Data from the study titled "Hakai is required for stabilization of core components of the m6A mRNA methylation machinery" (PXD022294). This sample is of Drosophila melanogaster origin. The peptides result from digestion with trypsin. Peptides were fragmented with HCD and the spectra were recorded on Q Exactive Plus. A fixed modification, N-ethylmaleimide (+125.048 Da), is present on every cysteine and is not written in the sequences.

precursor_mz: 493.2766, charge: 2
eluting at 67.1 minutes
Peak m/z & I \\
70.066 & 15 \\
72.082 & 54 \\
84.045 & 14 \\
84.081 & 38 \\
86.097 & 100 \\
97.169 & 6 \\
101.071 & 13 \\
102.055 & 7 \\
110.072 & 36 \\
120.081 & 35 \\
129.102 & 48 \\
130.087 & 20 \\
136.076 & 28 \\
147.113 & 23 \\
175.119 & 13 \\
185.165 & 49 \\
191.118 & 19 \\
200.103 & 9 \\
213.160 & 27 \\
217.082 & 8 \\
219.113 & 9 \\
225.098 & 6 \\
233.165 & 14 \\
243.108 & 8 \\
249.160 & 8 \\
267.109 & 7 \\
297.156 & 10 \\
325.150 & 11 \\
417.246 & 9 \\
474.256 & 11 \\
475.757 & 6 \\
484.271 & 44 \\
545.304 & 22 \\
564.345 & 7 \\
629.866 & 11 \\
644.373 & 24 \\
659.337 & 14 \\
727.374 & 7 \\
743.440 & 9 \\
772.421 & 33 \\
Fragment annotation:
| m/z | ion |
|---|---|
| 72.08 | immonium V |
| 84.05 | immonium E-18 |
| 86.10 | immonium L/I |
| 101.07 | a1 |
| 102.06 | immonium E |
| 175.12 | y1 |
| 225.10 | b2-18 |
| 243.11 | b2 |
| 325.15 | b3-17 |
| 417.25 | y3 |
| 484.27 | parent-18(2+) |
| 545.30 | y4 |
| 644.37 | y5 |
| 743.44 | y6 |
Sequence: QNVVQLER
Estimated probability: 99%
Modifications: none
Elemental formula: C41H72N14O14
Monoisotopic mass: 984.5352 Da
Mass error: +3.5 ppm
Share of listed intensity explained: 40%
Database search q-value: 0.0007
Source protein: Muscle-specific protein 300 kDa (Msp300, M9MRD1)
Taxon: Drosophila melanogaster
Precursor neutral mass: 984.539 Da
Order taken from the database: Q1-N2, L6-E7